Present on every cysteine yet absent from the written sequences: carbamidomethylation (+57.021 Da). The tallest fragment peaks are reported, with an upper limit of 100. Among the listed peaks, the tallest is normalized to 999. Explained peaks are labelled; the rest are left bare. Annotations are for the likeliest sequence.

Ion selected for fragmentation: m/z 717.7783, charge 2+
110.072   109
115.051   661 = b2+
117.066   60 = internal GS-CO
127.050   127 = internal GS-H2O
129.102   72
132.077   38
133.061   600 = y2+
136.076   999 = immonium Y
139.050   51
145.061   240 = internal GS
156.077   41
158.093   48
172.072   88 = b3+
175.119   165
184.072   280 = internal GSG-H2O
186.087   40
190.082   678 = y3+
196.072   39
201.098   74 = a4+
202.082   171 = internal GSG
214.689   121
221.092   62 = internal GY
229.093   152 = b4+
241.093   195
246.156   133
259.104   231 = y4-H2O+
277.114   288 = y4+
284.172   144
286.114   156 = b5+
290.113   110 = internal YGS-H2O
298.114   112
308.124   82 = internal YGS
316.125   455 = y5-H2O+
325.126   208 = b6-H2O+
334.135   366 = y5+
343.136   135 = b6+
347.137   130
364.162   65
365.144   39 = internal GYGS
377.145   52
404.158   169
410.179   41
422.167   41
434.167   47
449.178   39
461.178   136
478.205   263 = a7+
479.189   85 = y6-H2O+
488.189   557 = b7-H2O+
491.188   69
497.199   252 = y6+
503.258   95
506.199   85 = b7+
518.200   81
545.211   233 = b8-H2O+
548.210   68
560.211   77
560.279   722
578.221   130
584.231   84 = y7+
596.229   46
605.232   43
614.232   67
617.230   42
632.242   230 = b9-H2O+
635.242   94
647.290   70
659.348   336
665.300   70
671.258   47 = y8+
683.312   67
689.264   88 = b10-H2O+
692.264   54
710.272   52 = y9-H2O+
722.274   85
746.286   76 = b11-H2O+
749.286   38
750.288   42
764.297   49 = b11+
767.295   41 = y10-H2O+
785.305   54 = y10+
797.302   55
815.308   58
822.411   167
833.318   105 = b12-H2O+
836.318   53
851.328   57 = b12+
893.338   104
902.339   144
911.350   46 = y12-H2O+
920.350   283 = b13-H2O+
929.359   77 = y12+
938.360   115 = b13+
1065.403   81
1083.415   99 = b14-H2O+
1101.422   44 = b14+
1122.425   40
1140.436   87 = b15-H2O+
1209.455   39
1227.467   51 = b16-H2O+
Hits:
- GGGGGGYGSGGSSYGSGGG 0.99
PTMs: none
Molecular formula: C56H79N19O26
Calculated mass: 1433.5444 Da
Backbone bonds with an ion: 14 of 18
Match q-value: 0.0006
Source protein: Keratin, type II cytoskeletal 1 (KRT1, P04264)
Residues: 519-537
Termini: one end was not made by the enzyme

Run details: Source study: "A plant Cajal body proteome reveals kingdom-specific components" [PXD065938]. The specimen is from Nicotiana benthamiana. The sample: material: leaf; extract: streptavidin-enriched biotinylated proteins; treatment: biotin labelling; method: Q Exactive HF, top7; pooled peak list. Protease for the digest: trypsin. The software merged each recognised isotope cluster into one peak at charge 1.